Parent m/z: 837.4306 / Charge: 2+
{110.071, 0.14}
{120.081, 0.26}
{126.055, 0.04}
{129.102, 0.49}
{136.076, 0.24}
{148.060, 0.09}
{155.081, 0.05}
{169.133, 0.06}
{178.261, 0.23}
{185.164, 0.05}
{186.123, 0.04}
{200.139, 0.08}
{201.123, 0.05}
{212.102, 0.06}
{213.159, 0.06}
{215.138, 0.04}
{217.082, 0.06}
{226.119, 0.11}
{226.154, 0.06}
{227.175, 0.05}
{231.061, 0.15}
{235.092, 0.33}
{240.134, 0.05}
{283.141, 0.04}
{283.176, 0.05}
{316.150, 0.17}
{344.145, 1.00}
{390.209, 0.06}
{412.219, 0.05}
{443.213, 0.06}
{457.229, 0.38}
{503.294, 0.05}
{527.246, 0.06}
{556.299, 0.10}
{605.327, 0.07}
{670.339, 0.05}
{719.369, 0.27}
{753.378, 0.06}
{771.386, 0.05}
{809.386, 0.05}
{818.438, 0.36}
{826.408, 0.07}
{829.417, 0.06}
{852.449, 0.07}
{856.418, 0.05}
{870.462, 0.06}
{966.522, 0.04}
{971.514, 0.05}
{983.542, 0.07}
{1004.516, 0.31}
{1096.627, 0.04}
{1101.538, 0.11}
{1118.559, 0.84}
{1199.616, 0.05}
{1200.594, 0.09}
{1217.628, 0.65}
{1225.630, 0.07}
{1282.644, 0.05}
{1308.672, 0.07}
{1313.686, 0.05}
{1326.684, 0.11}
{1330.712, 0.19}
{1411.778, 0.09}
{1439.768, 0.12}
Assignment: DDIIVNWVNRTLSE (very high, 99%)
PTMs: none; Intensity explained: 67%; Bond coverage: 12 of 13; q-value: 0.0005
Explained peaks:
148.060: y1
235.092: y2
605.327: y5
719.369: y6
818.438: y7
1004.516: y8
1118.559: y9
1217.628: y10
1330.712: y11
231.061: b2
344.145: b3
457.229: b4
556.299: b5
670.339: b6
856.418: b7
1225.630: b10
1326.684: b11
1439.768: b12
217.082: y2-H2O
1101.538: y9-NH3
1199.616: y10-H2O
1200.594: y10-NH3
1313.686: y11-NH3
1308.672: b11-H2O
316.150: a3
1411.778: a12
185.164: int IV-CO
201.123: int LS
213.159: int IV
215.138: int TL
227.175: int II

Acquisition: Source organism: Homo sapiens. Recorded for this sample: material: brain tumor tissue; clinical group: medulloblastoma; extract: HLA class II immunoprecipitation (Tü39 and L243). Enzyme field: none; sample not digested. How were the spectra acquired? On Orbitrap Fusion Lumos, using HCD.